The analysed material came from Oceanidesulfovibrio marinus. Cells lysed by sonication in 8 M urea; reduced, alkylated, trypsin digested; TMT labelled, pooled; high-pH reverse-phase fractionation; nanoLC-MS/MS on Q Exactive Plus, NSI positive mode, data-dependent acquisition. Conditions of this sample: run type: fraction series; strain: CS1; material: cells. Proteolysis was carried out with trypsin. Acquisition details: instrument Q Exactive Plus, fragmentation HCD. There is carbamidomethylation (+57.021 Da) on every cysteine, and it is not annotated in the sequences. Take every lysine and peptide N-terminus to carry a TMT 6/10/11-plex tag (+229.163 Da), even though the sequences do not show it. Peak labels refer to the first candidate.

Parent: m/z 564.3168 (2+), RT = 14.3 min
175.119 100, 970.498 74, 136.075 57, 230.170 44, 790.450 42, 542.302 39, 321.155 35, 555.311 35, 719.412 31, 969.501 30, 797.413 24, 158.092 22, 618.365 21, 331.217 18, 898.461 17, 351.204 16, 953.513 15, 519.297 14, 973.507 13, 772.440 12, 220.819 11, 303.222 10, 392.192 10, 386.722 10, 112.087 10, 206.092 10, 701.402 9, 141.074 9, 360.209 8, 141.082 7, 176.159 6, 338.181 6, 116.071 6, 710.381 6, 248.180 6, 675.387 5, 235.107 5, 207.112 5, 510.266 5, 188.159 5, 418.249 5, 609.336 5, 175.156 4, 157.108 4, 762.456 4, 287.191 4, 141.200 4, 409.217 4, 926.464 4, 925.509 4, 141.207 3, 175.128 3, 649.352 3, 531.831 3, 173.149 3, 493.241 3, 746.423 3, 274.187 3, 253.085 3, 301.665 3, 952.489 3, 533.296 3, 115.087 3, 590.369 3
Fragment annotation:
y1 175.12
y2 338.18
y3 409.22
y4 510.27
y5 609.34
y6 710.38
y7 797.41
b1 331.22
b2 418.25
b3 519.30
b4 618.37
b5 719.41
b6 790.45
b7 953.51
y1-H2O 157.11
y1-NH3 158.09
y2-NH3 321.16
y3-NH3 392.19
y4-NH3 493.24
b5-H2O 701.40
b6-H2O 772.44
a1 303.22
a4 590.37
a6 762.46
precursor-H2O++ 555.31
internal AY-CO 207.11
internal AY 235.11
imm R-NH3 112.09
imm Y 136.08
tag ion 230.17
Ranked matches:
  TSTVTAYR	0.99
Mods: only the fixed ones
Monoisotopic mass: 1126.6185 Da
Precursor error: +0.5 ppm
Cleavages seen: 7 of 7
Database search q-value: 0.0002
Precursor neutral mass: 1126.619 Da